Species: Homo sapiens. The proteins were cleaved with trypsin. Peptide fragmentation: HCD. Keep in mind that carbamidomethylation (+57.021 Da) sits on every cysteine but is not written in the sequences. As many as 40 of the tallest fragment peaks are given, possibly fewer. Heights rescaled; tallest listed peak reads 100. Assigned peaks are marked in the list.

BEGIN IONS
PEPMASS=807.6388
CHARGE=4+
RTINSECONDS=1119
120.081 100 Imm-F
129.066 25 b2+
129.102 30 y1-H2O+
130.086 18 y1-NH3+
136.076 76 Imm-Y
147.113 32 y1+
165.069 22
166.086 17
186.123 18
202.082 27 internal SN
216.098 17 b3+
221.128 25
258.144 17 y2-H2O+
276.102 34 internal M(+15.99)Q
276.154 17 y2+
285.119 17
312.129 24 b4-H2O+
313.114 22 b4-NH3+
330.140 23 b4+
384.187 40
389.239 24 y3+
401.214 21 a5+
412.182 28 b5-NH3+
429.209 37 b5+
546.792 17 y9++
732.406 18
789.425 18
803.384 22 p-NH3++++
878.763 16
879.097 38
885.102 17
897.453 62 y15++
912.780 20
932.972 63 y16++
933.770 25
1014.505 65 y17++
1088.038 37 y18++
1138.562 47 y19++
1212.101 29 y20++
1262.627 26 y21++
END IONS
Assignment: AGSNVM(+15.99)QTFTFYASEDKLENRGNYVLEK - 99%
Precursor mass error: +0.6 ppm | Backbone bonds with an ion: 15 of 27 | Measured neutral mass: 3226.526 Da